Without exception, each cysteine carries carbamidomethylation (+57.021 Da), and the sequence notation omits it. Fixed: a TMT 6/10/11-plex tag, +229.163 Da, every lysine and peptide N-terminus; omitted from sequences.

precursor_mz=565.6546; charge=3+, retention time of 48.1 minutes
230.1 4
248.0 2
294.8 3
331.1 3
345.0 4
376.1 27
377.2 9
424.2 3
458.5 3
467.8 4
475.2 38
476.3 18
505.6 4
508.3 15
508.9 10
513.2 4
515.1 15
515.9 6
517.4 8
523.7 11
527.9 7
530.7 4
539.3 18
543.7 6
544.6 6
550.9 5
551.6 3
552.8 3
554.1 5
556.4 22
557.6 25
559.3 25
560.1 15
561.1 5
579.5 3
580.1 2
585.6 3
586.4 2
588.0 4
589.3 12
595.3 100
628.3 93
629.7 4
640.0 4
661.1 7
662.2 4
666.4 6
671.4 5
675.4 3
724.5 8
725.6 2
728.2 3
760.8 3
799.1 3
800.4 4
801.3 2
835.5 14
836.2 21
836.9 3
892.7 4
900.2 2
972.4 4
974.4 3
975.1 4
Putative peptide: AHQDSVSLRPSIR (about even); or IAAAQYSVTGSAVAR with an M+1 precursor (less likely)
Another sequence also explains some of the peaks.
Ion assignments (top candidate): y9++ at 508.3; y10-H2O++ at 556.4; y5 at 628.3

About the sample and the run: organism=Mus musculus. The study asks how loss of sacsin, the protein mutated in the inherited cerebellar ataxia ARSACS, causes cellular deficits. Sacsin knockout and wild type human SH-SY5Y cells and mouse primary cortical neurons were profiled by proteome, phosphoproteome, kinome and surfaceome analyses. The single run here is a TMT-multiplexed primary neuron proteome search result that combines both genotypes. Enzyme: trypsin. The fragments were produced by CID. Fragments were measured at unit resolution, so match them within 0.5 m/z.